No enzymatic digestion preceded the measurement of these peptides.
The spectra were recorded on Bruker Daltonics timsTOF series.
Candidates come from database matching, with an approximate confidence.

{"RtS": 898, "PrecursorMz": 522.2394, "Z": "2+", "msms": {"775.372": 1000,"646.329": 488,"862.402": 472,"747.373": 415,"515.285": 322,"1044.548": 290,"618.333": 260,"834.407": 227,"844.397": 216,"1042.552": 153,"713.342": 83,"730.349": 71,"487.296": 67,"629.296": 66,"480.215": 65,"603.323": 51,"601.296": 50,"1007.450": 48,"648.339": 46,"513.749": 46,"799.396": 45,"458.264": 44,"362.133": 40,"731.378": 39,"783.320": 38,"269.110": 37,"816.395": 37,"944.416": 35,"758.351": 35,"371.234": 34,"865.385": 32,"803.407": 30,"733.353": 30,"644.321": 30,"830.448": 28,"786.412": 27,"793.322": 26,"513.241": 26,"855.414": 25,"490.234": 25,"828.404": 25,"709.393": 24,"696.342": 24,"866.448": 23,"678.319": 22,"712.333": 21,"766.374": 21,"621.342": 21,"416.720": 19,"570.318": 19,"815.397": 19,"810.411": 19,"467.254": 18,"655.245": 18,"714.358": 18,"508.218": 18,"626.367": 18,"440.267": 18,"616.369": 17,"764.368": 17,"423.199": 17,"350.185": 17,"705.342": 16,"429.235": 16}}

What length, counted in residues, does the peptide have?
Residue count: 9.

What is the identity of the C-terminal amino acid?
Tyrosine [Y].

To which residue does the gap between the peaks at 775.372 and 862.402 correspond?
The gap equals 87.030 and corresponds to serine (S), which has a residue mass of 87.032.

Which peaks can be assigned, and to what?
269.110 y_2; 371.234 b_3; 423.199 b_8-NH3 2+; 440.267 b_4-H2O; 458.264 b_4; 487.296 a_5; 513.241 prec-H2O 2+; 515.285 b_5; 618.333 a_6; 629.296 b_6-NH3; 646.329 b_6; 655.245 y_6-H2O; 747.373 a_7; 758.351 b_7-NH3; 775.372 b_7; 834.407 a_8; 844.397 b_8-H2O; 862.402 b_8

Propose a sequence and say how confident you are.
RTLSGMESY
P(correct): 99%
Lower-ranked matches: none found

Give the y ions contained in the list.
y2.

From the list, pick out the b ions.
b3, b4, b5, b6, b7 and b8.